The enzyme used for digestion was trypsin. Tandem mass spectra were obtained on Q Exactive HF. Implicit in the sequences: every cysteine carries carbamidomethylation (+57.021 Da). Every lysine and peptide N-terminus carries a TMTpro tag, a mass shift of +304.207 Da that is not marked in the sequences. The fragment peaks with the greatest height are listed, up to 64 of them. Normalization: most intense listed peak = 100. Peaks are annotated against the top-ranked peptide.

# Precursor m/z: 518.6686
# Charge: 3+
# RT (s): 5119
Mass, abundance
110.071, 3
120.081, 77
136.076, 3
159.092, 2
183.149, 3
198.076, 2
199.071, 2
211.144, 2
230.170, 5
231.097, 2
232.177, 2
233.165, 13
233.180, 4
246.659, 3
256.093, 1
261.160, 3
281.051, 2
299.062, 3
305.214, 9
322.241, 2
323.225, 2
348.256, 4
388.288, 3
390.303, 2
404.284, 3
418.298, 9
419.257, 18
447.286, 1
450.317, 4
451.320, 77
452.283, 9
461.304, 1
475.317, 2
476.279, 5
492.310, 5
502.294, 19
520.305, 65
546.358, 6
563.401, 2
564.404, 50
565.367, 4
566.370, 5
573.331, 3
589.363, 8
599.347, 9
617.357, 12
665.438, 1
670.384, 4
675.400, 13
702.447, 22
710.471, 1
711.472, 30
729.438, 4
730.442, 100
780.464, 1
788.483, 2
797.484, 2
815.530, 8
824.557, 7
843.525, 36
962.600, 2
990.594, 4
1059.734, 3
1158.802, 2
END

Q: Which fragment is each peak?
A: 451.320: y1; 564.404: y2; 711.472: y3; 824.557: y4; 419.257: b1; 520.305: b2; 617.357: b3; 730.442: b4; 843.525: b5; 990.594: b6; 502.294: b2-H2O; 599.347: b3-H2O; 492.310: a2; 589.363: a3; 702.447: a4; 815.530: a5; 962.600: a6; 183.149: PL-CO internal; 211.144: PL internal; 233.165: LF-CO internal; 261.160: LF internal; 120.081: Imm-F; 305.214: cleaved tag

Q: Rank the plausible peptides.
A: NTPLLFLK (confidence 99%)

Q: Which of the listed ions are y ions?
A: y1, y2, y3 and y4.